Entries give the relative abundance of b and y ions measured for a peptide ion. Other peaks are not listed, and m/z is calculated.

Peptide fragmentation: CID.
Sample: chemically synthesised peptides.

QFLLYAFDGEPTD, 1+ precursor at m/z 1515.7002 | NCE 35
502.302 10 b4
518.209 4 y5
633.236 7 y6
665.366 21 b5
736.403 19 b6
780.305 25 y7
851.342 28 y8
883.471 12 b7
998.498 35 b8
1014.405 12 y9
1055.520 8 b9
1127.489 7 y10
1184.562 100 b10
1240.573 6 y11
1382.663 4 b12

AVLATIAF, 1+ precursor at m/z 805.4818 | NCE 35
284.197 4 b3
355.234 6 b4
451.255 4 y4
456.282 21 b5
522.292 4 y5
569.366 100 b6
635.376 10 y6
640.403 94 b7

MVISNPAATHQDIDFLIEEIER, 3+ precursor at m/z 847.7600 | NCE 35
344.200 2 b3
417.246 2 y3
545.275 3 b5
546.288 5 y4
633.301 2 b12^2+
675.331 13 y5
689.843 2 b13^2+
747.356 4 b14^2+
788.415 14 y6
820.891 6 b15^2+
828.915 1 y13^2+
877.433 7 b16^2+
879.439 4 y14^2+
901.499 6 y7
914.957 4 y15^2+
933.975 6 b17^2+
950.476 2 y16^2+
999.002 53 y17^2+
1048.567 4 y8
1056.024 16 y18^2+
1063.017 3 b19^2+
1099.540 50 y19^2+
1119.559 3 b20^2+
1156.082 100 y20^2+
1163.594 5 y9
1184.080 3 b21^2+
1205.616 8 y21^2+

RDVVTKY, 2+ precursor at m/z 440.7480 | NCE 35
182.081 37 y1
272.135 5 b2
286.164 1 b5^2+
310.176 17 y2
350.211 40 b6^2+
362.697 2 y6^2+
371.204 7 b3
411.224 9 y3
470.272 53 b4
571.320 100 b5
609.361 4 y5
699.415 58 b6

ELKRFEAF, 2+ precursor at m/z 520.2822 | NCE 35
166.086 30 y1
237.123 18 y2
243.134 3 b2
337.703 3 b5^2+
366.166 4 y3
399.219 21 y6^2+
402.224 9 b6^2+
437.743 88 b7^2+
455.761 100 y7^2+
513.234 9 y4
669.336 22 y5
674.398 8 b5
797.430 18 y6
803.441 13 b6
874.478 14 b7

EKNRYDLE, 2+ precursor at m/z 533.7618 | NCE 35
258.145 3 b2
261.145 100 y2
348.172 6 y5^2+
372.188 29 b3
376.171 3 y3
403.693 26 b6^2+
405.193 6 y6^2+
460.235 68 b7^2+
469.241 82 y7^2+
528.289 6 b4
691.352 15 b5
695.336 12 y5
806.379 100 b6
809.379 74 y6
919.463 24 b7

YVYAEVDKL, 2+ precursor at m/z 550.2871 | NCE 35
260.197 3 y2
263.139 24 b2
337.690 6 y6^2+
375.224 4 y3
419.221 8 y7^2+
426.202 7 b3
468.755 2 y8^2+
474.292 6 y4
484.740 20 b8^2+
497.239 5 b4
603.335 8 y5
626.282 7 b5
674.372 15 y6
725.350 6 b6
837.435 100 y7
840.377 11 b7
936.504 2 y8
968.472 16 b8

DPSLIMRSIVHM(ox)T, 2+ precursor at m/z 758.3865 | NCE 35
267.101 2 y2
404.160 8 y3
413.203 1 b4
503.228 3 y4
526.287 3 b5
608.831 1 y10^2+
616.312 2 y5
625.340 14 b11^2+
652.347 4 y11^2+
657.328 2 b6
698.857 22 b12^2+
700.873 100 y12^2+
703.344 4 y6
813.429 2 b7
859.445 2 y7
900.461 1 b8
990.486 4 y8
1013.545 7 b9
1103.570 4 y9
1112.613 20 b10
1249.672 4 b11

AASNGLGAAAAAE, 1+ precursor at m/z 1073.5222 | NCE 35
503.246 4 y6
514.262 2 b6
560.267 11 y7
571.283 4 b7
642.321 14 b8
673.352 4 y8
713.358 20 b9
730.373 11 y9
784.395 44 b10
844.416 6 y10
855.432 89 b11
926.469 100 b12
931.448 18 y11

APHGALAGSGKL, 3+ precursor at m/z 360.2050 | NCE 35
132.102 4 y1
202.629 6 y4^2+
217.611 8 b5^2+
231.140 11 y5^2+
260.197 44 y2
266.658 21 y6^2+
274.153 53 b6^2+
306.156 3 b3
309.672 99 b7^2+
317.218 16 y3
323.200 17 y7^2+
338.182 19 b8^2+
381.698 5 b9^2+
404.250 20 y4
410.209 2 b10^2+
434.215 27 b5
455.759 4 y10^2+
461.272 100 y5
474.257 17 b11^2+
504.285 2 y11^2+
532.309 36 y6
547.299 31 b6
618.336 11 b7
645.393 3 y7
675.357 1 b8

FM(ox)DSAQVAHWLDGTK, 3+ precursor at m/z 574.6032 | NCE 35
295.111 7 b2
305.182 8 y3
410.138 3 b3
420.209 1 y4
428.719 3 y7^2+
464.238 2 y8^2+
497.170 1 b4
502.219 3 b9^2+
513.772 2 y9^2+
533.293 2 y5
595.258 2 b10^2+
613.320 5 y11^2+
656.836 13 y12^2+
696.266 2 b6
709.314 12 b12^2+
714.349 100 y13^2+
719.372 5 y6
788.348 20 b14^2+
795.334 1 b7
856.431 4 y7
927.468 2 y8

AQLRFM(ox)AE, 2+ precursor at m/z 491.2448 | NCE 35
148.060 8 y1
200.103 31 b2
219.098 27 y2
313.187 9 b3
366.133 8 y3
382.200 12 b6^2+
391.697 2 y6^2+
417.718 65 b7^2+
455.726 10 y7^2+
469.288 30 b4
513.201 16 y4
616.357 11 b5
669.302 51 y5
763.392 61 b6
782.387 100 y6
834.429 42 b7

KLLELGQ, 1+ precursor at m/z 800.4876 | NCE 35
242.186 2 b2
317.182 8 y3
355.270 12 b3
446.225 6 y4
484.313 26 b4
559.309 16 y5
597.397 100 b5
654.419 91 b6
672.393 23 y6